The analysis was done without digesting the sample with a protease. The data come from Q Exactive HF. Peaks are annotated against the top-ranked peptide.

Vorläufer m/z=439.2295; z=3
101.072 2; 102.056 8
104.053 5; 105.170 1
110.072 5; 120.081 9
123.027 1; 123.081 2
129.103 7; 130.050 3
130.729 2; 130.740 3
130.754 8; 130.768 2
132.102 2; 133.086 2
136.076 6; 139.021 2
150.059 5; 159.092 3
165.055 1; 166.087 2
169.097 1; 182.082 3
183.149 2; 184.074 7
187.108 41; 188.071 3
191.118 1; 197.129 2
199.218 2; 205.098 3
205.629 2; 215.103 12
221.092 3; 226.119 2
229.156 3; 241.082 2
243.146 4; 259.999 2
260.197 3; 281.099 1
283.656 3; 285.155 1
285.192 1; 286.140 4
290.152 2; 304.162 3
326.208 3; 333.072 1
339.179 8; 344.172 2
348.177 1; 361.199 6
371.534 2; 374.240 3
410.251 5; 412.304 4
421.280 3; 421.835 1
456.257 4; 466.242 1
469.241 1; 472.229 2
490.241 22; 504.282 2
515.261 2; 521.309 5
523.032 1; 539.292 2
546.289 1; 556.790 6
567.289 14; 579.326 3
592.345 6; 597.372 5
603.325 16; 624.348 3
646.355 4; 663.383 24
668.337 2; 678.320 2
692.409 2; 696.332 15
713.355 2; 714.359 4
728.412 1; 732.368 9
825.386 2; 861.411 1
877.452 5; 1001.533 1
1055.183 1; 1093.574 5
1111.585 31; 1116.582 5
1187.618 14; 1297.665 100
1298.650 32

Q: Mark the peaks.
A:
101.072	a1
102.056	immonium E
159.092	immonium W
205.098	y1
283.656	b5-H2O^2
339.179	b3-NH3
344.172	y2-NH3
348.177	b6-H2O^2
361.199	y2
456.257	int(ARVE)
469.241	b8-H2O^2
472.229	y3-H2O
490.241	y3
567.289	b5-NH3
603.325	y4
696.332	b6-NH3
713.355	b6
714.359	y5-H2O
732.368	y5
861.411	y6
1093.574	b9-H2O
1111.585	b9
1116.582	y8
1187.618	y9

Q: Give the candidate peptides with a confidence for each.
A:
* QARVEELERW: firm

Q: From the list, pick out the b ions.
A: b6 and b9.

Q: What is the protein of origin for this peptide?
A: Dynactin subunit 3 (DCTN3, O75935), residues 11 to 20.

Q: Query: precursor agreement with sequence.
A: The theoretical m/z is 439.2300, which gives an error of -1.0 ppm.